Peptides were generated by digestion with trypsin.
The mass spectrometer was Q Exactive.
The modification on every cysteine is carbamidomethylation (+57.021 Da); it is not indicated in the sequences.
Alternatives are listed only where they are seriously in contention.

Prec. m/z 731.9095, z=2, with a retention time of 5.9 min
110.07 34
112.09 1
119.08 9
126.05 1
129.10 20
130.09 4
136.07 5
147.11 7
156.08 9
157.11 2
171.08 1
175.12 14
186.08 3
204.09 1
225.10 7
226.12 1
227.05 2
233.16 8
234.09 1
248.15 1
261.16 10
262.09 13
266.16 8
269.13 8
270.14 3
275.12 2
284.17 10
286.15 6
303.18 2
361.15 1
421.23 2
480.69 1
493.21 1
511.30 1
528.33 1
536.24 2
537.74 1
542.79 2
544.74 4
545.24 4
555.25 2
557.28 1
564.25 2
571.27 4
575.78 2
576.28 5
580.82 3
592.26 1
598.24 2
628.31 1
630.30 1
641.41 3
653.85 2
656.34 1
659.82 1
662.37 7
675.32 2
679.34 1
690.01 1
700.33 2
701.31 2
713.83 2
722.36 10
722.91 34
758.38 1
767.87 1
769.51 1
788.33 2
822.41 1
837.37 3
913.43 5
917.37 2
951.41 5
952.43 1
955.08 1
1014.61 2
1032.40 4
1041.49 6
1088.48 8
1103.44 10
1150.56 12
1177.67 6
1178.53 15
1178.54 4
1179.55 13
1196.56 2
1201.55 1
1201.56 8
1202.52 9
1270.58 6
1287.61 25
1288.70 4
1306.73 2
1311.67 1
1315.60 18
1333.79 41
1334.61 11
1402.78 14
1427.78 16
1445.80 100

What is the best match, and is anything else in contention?
1) ERYSASKPLKGAR (prob. 0.99)

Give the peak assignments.
112.09 → imm(R-NH3)
136.07 → imm(Y)
157.11 → y1-H2O
175.12 → y1
269.13 → b2-NH3
286.15 → b2
303.18 → y3
536.24 → b4
580.82 → b10++
641.41 → y6
722.91 → prec-H2O++
769.51 → y7
822.41 → b7
1014.61 → y10
1177.67 → y11
1288.70 → b12
1333.79 → y12

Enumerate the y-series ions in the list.
y1, y3, y6, y7, y10, y11 and y12.

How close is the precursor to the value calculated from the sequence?
Calculated m/z: 731.9099; error: -0.5 ppm.